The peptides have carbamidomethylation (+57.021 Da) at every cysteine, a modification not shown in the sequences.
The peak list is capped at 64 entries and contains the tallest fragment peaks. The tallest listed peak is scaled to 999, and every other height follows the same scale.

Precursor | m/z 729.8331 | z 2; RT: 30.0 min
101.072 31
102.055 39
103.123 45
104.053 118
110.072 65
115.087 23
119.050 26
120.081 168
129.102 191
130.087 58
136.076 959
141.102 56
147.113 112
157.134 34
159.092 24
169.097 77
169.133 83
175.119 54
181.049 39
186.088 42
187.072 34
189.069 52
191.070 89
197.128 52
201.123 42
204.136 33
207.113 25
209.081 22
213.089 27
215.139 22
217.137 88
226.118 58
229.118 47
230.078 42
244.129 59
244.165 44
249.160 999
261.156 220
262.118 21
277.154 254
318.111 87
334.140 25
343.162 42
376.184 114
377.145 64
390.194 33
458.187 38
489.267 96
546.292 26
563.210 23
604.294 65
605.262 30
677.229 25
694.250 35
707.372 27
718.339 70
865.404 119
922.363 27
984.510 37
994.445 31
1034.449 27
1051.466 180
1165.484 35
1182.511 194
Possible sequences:
1. YIMGEFNDLDNK (99%)
Modified residues: none
Chemical formula: C64H95N15O22S
Theoretical neutral mass: 1457.6497 Da
Precursor mass error: +1.3 ppm
Cleavages seen: 10 of 11
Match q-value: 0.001
Species: Plasmodium falciparum
Neutral mass: 1457.652 Da
Stretches of unproven order: Y1-I2
Identified fragments: 102.055 = E immonium, 104.053 = M immonium, 120.081 = F immonium, 129.102 = y1-H2O, 130.087 = y1-NH3, 136.076 = Y immonium, 147.113 = y1, 187.072 = int. GE, 189.069 = int. MG, 201.123 = int. DL-CO, 229.118 = int. DL, 230.078 = int. ND, 244.129 = y2-NH3, 249.160 = a2, 261.156 = y2, 262.118 = int. FN, 277.154 = b2, 318.111 = int. MGE, 334.140 = int. GEF, 343.162 = int. NDL, 376.184 = y3, 377.145 = int. FND, 458.187 = int. NDLD, 489.267 = y4, 604.294 = y5, 718.339 = y6, 865.404 = y7, 994.445 = y8, 1034.449 = y9-NH3, 1051.466 = y9, 1165.484 = y10-NH3, 1182.511 = y10

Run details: Organism(s): Plasmodium falciparum D10. Experimental condition: strain: D10; material: asexual erythrocytic stage parasites (saponin-isolated); treatment: anti-HA immunoprecipitation; medium: RPMI1640-albumax in human erythrocytes; time: asynchronous culture; extract: anti-HA immunoprecipitate, in-gel trypsin digest. Proteolysis: trypsin. The measurements used Q Exactive HF as the mass spectrometer and HCD for fragmentation.